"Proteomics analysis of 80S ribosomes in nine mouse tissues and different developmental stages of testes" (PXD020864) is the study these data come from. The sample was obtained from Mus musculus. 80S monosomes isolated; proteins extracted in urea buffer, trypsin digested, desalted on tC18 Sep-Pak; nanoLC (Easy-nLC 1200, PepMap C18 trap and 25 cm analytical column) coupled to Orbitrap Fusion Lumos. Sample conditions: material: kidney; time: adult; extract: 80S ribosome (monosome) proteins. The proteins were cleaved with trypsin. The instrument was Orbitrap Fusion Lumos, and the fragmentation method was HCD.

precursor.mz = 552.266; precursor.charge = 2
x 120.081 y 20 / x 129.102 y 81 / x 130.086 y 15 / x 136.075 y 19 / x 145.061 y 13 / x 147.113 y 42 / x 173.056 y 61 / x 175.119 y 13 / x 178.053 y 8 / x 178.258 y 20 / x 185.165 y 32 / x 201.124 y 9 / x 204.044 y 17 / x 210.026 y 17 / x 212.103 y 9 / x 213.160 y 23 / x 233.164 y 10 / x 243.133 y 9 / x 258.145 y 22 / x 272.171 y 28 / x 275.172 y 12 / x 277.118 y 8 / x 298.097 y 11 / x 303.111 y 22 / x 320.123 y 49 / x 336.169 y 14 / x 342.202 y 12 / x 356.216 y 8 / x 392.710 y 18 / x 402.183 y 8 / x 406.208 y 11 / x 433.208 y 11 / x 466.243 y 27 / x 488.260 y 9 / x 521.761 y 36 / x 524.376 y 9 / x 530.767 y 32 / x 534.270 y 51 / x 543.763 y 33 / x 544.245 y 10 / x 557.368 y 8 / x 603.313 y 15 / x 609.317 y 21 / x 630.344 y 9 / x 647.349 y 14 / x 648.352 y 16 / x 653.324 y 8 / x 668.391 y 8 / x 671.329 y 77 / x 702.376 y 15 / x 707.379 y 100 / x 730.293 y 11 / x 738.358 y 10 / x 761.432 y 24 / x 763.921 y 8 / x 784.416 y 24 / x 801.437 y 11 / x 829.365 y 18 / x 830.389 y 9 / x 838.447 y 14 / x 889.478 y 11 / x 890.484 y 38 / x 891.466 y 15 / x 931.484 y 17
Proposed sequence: (+43.01)-EFLHC(+57.02)VQK
Confidence: 90%
Molecular formula: C48H74N14O14S
Matched intensity: 43%
Cleavages seen: 7 of 7
Taxon: Mus musculus
Residues whose order the peaks leave open: none
Peak identities:
147.113,y1
275.172,y2
534.270,y4
671.329,y5
336.169,y5^2
784.416,y6
392.710,y6^2
931.484,y7
466.243,y7^2
173.056,b1
320.123,b2
433.208,b3
730.293,b5
829.365,b6
129.102,y1-18
130.086,y1-17
258.145,y2-17
145.061,a1
120.081,immonium F